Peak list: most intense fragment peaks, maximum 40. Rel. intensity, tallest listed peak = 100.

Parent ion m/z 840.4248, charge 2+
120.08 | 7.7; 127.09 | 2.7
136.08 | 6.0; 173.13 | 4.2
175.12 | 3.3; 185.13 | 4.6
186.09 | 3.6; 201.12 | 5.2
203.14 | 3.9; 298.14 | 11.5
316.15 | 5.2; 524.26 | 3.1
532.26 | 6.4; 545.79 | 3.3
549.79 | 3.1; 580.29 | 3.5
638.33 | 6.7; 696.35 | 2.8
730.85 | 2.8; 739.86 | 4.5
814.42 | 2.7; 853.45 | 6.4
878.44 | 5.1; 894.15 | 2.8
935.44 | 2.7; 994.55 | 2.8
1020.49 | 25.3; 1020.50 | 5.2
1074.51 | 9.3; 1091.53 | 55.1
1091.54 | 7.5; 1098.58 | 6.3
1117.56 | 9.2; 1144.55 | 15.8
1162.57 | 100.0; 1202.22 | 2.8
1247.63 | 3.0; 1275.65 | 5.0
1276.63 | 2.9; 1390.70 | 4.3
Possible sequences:
- VM[+15.9949]RPSATFNAAIDSLA (confidence 0.90)
Molecular formula: C72H118N20O24S | Monoisotopic mass: 1678.8349 Da | Mass error: +0.1 ppm | Backbone bonds with an ion: 5 of 15 | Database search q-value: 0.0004
Identified fragments:
mz,ion
203.14,y2
1020.49,b9
1091.53,b10
1162.57,b11
1275.65,b12
638.33,b12 2+
185.13,y2-H2O
1074.51,b10-NH3
1144.55,b11-H2O
730.85,b14-NH3 2+
173.13,int. SL-CO
186.09,int. NA
201.12,int. SL
298.14,int. IDS-H2O
316.15,int. IDS
120.08,immonium F

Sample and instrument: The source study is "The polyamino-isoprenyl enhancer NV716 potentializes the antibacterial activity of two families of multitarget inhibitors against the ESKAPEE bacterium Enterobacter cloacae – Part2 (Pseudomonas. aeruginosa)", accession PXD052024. The sample analysed here came from Pseudomonas aeruginosa BWHPSA046. The sample: strain: PAO1; material: total cell lysate; extract: streptavidin enrichment of desthiobiotin-clicked proteins. The proteins were cleaved with trypsin. Recorded on Q Exactive Plus. Peaks come from MaxQuant's processed lists, in which most multiply charged fragments are given as 1+.